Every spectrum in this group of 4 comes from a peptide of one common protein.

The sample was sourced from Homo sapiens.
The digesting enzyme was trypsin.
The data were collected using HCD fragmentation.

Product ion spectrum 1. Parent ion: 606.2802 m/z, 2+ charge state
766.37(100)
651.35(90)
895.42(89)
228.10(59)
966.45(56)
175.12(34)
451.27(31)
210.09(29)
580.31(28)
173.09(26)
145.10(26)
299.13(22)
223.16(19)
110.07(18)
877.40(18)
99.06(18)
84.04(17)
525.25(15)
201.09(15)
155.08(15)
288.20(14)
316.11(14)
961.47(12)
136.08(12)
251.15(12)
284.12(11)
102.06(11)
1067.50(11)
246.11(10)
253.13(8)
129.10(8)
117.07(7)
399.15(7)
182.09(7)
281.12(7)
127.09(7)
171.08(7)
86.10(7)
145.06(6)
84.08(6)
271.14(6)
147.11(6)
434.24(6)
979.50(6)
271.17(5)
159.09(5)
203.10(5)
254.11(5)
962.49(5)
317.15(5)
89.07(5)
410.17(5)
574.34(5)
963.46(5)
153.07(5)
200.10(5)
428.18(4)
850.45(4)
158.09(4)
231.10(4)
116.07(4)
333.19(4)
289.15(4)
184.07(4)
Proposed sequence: GSTAEN(deam)AEYLR (confidence 99%)
Fragment matches: 766.37 [y6], 651.35 [y5], 895.42 [y7], 228.10 [b3-H2O], 966.45 [y8], 175.12 [y1], 451.27 [y3], 580.31 [y4], 173.09 [internal TA], 145.10 [internal TA-CO], 299.13 [b4-H2O], 877.40 [y7-H2O], 84.04 [immonium E-H2O], 525.25 [y9-H2O++], 201.09 [internal AE], 155.08 [internal TA-H2O], 288.20 [y2], 316.11 [internal AEN(deam)], 136.08 [immonium Y], 102.06 [immonium E], 1067.50 [y9], 246.11 [b3], 117.07 [a2], 86.10 [immonium L/I], 145.06 [b2], 434.24 [y3-NH3], 271.17 [y2-NH3], 317.15 [b4], 428.18 [b5-H2O], 158.09 [y1-NH3], 289.15 [a4]

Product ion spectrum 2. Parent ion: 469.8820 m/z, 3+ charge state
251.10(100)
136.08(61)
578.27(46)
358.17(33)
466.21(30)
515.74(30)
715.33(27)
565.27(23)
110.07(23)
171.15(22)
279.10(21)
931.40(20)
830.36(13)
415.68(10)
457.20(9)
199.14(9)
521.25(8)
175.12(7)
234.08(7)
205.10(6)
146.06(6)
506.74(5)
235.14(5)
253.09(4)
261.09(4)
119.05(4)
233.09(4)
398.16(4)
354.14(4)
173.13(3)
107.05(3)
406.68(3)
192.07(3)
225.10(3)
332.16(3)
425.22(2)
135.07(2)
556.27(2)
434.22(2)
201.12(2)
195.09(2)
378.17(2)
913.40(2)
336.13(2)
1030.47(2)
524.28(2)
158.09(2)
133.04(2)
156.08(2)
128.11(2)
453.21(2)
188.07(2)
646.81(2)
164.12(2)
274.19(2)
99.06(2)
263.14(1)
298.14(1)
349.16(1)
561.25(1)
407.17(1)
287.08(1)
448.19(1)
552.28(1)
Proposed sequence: N(deam)YVVTDHGSC(cam)VR (confidence 99%)
Fragment matches: 251.10 [a2], 136.08 [immonium Y], 358.17 [y6++], 466.21 [y8++], 515.74 [y9++], 715.33 [y6], 565.27 [y10++], 110.07 [immonium H], 171.15 [internal VV-CO], 279.10 [b2], 931.40 [y8], 457.20 [y8-H2O++], 199.14 [internal VV], 521.25 [y4], 175.12 [y1], 506.74 [y9-H2O++], 235.14 [internal YV-CO], 261.09 [b2-H2O], 354.14 [internal TDH], 173.13 [internal VT-CO], 556.27 [y10-H2O++], 434.22 [y3], 201.12 [internal VT], 195.09 [internal HG], 378.17 [b3], 913.40 [y8-H2O], 336.13 [internal TDH-H2O], 1030.47 [y9], 158.09 [y1-NH3], 133.04 [immonium C(cam)], 453.21 [internal VTDH], 646.81 [y11++], 274.19 [y2], 263.14 [internal YV], 349.16 [y6-H2O++], 561.25 [b5-NH3], 407.17 [b7-NH3++]

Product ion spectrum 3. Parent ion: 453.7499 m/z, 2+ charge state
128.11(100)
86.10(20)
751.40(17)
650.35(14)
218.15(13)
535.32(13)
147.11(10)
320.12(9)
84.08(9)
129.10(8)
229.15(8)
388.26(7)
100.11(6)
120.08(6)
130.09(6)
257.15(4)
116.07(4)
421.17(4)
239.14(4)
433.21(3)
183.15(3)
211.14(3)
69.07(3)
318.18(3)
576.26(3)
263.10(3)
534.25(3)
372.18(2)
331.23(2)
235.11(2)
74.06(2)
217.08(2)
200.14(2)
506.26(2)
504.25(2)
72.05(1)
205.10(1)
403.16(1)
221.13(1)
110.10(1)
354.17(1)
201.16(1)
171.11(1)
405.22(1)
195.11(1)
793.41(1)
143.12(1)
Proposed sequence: (ac)-ITDFGLAK (confidence 99%)
Fragment matches: 128.11 [a1], 86.10 [immonium L/I], 751.40 [y7], 650.35 [y6], 218.15 [y2], 535.32 [y5], 147.11 [y1], 320.12 [internal DFG], 84.08 [immonium K-NH3], 129.10 [y1-H2O], 229.15 [a2], 388.26 [y4], 120.08 [immonium F], 130.09 [y1-NH3], 257.15 [b2], 421.17 [internal TDFG], 239.14 [b2-H2O], 433.21 [internal DFGL], 318.18 [internal FGL], 576.26 [b5], 263.10 [internal DF], 372.18 [b3], 331.23 [y3], 235.11 [internal DF-CO], 74.06 [immonium T], 217.08 [internal TD], 200.14 [y2-H2O], 205.10 [internal FG], 354.17 [b3-H2O], 171.11 [internal GL], 143.12 [internal GL-CO]

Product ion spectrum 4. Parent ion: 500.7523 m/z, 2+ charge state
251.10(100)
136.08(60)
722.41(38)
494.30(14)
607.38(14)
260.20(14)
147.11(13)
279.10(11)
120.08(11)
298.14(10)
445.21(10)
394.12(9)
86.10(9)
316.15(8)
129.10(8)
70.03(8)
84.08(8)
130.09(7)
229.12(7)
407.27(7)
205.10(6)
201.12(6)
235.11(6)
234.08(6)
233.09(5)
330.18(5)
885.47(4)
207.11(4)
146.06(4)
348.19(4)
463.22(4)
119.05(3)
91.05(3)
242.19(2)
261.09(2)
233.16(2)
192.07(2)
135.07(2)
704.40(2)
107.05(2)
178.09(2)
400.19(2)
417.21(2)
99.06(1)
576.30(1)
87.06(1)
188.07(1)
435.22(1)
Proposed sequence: N(deam)YDLSFLK (confidence 99%)
Fragment matches: 251.10 [a2], 136.08 [immonium Y], 722.41 [y6], 494.30 [y4], 607.38 [y5], 260.20 [y2], 147.11 [y1], 279.10 [b2], 120.08 [immonium F], 298.14 [internal DLS-H2O], 394.12 [b3], 86.10 [immonium L/I], 316.15 [internal DLS], 129.10 [y1-H2O], 84.08 [immonium K-NH3], 130.09 [y1-NH3], 229.12 [internal DL], 407.27 [y3], 201.12 [internal LS], 235.11 [internal SF], 330.18 [internal LSF-H2O], 885.47 [y7], 207.11 [internal SF-CO], 348.19 [internal LSF], 463.22 [internal DLSF], 242.19 [y2-H2O], 261.09 [b2-H2O], 704.40 [y6-H2O]

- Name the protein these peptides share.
  Epidermal growth factor receptor (EGFR, P00533).

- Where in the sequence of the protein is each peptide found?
  NYDLSFLK (73-80), NYVVTDHGSCVR (298-309), ITDFGLAK (853-860), GSTAENAEYLR (1189-1199).

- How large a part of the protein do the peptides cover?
  They account for 39 of the protein's 1210 residues (3%).